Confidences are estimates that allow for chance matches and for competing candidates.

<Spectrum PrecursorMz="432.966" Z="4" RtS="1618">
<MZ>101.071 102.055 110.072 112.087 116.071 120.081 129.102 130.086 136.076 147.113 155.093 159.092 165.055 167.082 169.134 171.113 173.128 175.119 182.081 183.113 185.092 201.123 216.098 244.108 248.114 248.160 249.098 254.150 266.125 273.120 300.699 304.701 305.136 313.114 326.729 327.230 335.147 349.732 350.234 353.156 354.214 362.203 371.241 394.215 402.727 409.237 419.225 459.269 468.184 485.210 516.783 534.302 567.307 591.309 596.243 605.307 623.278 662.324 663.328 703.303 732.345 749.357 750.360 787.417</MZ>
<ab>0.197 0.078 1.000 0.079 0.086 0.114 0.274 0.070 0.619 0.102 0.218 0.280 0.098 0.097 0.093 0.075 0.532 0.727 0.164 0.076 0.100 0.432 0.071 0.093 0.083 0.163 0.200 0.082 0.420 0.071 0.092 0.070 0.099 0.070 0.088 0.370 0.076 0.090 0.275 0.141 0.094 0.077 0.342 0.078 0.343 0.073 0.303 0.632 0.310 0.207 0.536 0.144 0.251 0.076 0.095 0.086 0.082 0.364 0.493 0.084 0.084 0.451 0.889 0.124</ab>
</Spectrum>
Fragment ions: {"y1+ +R": 175.119, "y3+ +PV": 371.241, "y4+ +Y": 534.302, "y6++ +NR": 402.727, "y7++ +L": 459.269, "y8++ +D": 516.783, "y9++ +T": 567.307, "b2+ +HQ": 266.125, "b3+ +S": 353.156, "b4+ +D": 468.184, "b5+ +Q": 596.243, "y3-NH3+": 354.214, "y6-NH3+": 787.417, "y6-NH3++": 394.215, "b2-H2O+": 248.114, "b2-NH3+": 249.098, "b3-H2O+": 335.147, "int QS": 216.098, "imm Q": 101.071, "imm H": 110.072, "imm R-NH3": 112.087, "imm Y": 136.076}
Leading candidate: HQSDQTDLNRYPVR, probability 0.99
Formula: C72H113N25O25; Monoisotopic mass: 1727.8339 Da; Share of listed intensity explained: 46%; Bonds covered: 10 of 13; Organism: Synechococcus elongatus; Neutral mass: 1727.835 Da; Stretches of unproven order: H1-Q2, N9-R10, P12-V13

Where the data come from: The sample originates from Synechococcus elongatus PCC 7942 = FACHB-805. The study examines how thylakoid membranes and photosynthetic complexes are formed in the cyanobacterium Synechococcus elongatus PCC 7942. Thylakoid biogenesis was modulated by light: cultures were grown 14 days under growth light or high light, then the high-light culture was moved to low light for 5 days. Thylakoid membrane proteomes were compared across these stages by label-free quantification. Conditions of this sample: strain: PCC 7942; material: isolated thylakoid membranes; genotype: wild type; medium: BG11; treatment: growth light (40 µmol photons m-2 s-1); time: 14 days. Digestion of the proteins employed trypsin. Spectrometer: Q Exactive.